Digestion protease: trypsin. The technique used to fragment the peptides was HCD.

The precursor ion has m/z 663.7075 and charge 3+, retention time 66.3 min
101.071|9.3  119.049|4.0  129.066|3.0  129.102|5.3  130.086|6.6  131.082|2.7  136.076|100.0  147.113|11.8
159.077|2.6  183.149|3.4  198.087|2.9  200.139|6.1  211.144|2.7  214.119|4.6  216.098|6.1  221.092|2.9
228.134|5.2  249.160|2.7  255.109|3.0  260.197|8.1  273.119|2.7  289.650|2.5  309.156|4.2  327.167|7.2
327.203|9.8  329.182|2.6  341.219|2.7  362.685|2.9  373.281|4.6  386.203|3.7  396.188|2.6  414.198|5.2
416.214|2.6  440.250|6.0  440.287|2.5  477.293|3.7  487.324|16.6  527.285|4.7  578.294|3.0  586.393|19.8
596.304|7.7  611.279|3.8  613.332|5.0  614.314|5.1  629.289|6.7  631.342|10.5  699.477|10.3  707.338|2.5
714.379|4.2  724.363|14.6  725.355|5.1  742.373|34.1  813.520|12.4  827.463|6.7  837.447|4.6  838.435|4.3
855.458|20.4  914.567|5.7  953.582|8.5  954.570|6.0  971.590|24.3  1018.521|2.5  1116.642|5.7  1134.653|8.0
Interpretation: LPTQSSQLYGTNLVNLLK
Assignment confidence: very strong, 99%
Alternatives: nothing close
PTMs: none; Theoretical neutral mass: 1988.0942 Da; Precursor error: +3.2 ppm; Explained intensity: 91%; Bond coverage: 15 of 17; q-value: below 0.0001; Order not fixed by the main ion series: L1-P2, T3-Q4
Annotated peaks: 147.113 is y1 | 260.197 is y2 | 373.281 is y3 | 487.324 is y4 | 586.393 is y5 | 699.477 is y6 | 813.520 is y7 | 914.567 is y8 | 971.590 is y9 | 1134.653 is y10 | 211.144 is b2 | 440.250 is b4 | 527.285 is b5 | 614.314 is b6 | 742.373 is b7 | 855.458 is b8 | 1018.521 is b9 | 129.102 is y1-18 | 130.086 is y1-17 | 953.582 is y9-18 | 954.570 is y9-17 | 477.293 is y9-18(2+) | 1116.642 is y10-18 | 596.304 is b6-18 | 724.363 is b7-18 | 837.447 is b8-18 | 838.435 is b8-17 | 183.149 is a2 | 714.379 is a7 | 827.463 is a8 | 131.082 is int(GT-28) | 159.077 is int(GT) | 198.087 is int(QS-18) | 200.139 is int(NL-28) | 214.119 is int(VN) | 216.098 is int(QS) | 221.092 is int(YG) | 228.134 is int(NL) | 255.109 is int(GTN-18) | 273.119 is int(GTN) | 309.156 is int(PTQ-18) | 327.167 is int(PTQ) | 327.203 is int(NLV) | 329.182 is int(SQL) | 341.219 is int(NLL) | 386.203 is int(GTNL) | 414.198 is int(PTQS) | 416.214 is int(SSQL) | 440.287 is int(LVNL) | 629.289 is int(PTQSSQ) | 101.071 is imm Q | 136.076 is imm Y